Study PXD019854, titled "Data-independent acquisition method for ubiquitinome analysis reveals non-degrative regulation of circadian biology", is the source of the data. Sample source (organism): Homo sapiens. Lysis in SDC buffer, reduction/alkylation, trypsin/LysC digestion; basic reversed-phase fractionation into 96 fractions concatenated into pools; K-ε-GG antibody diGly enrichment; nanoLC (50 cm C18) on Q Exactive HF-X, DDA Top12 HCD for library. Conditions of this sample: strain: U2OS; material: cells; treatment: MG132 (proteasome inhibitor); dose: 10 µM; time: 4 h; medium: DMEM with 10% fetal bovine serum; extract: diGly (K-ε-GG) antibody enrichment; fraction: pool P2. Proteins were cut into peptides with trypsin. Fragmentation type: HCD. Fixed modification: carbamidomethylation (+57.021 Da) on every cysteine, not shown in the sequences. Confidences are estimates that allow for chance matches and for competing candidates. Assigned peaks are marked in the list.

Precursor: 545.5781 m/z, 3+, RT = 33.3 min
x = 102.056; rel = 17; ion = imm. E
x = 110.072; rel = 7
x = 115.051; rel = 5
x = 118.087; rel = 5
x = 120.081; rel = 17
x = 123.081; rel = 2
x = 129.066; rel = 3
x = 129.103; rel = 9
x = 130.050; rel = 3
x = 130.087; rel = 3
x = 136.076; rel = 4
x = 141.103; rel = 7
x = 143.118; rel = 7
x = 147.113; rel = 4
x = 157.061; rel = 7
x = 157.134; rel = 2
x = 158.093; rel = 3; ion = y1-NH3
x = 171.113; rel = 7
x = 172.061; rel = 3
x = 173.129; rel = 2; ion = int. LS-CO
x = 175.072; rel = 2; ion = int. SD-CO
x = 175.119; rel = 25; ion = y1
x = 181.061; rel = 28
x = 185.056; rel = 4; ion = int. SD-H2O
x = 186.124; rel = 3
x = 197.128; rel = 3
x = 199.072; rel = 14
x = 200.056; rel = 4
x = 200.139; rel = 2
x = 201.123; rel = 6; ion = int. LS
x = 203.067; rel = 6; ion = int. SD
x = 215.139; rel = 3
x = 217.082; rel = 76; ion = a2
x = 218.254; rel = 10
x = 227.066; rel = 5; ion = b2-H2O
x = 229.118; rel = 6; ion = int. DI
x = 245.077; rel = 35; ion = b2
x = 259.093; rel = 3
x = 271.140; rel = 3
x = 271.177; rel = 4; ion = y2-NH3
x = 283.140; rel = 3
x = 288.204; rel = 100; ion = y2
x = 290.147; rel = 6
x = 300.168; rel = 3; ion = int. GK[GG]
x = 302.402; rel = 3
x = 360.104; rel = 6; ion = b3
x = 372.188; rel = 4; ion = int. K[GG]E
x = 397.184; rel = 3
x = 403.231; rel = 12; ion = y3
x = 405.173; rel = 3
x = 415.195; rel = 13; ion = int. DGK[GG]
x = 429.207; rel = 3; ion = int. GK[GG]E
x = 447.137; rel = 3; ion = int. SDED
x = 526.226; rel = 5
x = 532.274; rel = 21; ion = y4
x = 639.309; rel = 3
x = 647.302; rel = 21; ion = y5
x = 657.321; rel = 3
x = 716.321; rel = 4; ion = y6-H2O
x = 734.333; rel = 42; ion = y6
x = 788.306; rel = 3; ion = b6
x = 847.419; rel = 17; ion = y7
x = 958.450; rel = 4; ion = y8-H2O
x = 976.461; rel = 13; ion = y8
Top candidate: DEDGK[GG]ELSDEDIR
Match probability: 99%
Lower-ranked matches: none found
Modified residues: a diglycine remnant of ubiquitin on K5; Chemical formula: C64H103N19O31; Monoisotopic mass: 1633.7067 Da; Precursor mass error: +3.5 ppm; Explained intensity: 70%; Backbone bonds with an ion: 10 of 12; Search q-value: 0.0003; Order not fixed by the main ion series: D1-E2, G4-K5